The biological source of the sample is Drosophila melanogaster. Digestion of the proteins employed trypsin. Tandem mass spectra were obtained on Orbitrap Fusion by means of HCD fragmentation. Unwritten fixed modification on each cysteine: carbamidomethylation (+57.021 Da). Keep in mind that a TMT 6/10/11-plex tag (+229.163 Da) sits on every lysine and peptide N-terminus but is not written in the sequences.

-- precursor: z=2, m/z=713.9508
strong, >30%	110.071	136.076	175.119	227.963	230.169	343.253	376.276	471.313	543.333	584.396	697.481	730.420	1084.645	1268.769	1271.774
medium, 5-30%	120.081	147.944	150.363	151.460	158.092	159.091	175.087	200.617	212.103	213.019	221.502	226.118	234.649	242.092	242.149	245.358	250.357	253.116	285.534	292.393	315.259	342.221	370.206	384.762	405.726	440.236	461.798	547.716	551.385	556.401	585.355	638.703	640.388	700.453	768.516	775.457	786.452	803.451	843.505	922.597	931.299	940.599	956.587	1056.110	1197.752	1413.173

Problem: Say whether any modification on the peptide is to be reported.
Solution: No.

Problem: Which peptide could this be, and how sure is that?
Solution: LQIIAATALAGR (confidence 99%)

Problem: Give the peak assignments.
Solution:
y1-17 158.092
y1 175.119
intact tag 230.169
int(LAG) 242.149
a1 315.259
b1 343.253
b2 471.313
a3 556.401
b3 584.396
b4 697.481
y8 730.420
b5 768.516
y9 843.505
b7-18 922.597
b7 940.599
y10 956.587
y11 1084.645

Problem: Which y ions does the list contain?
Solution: y1, y8, y9, y10 and y11.

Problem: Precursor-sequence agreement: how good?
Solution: theoretical_mz=713.9508; error=0.0 ppm.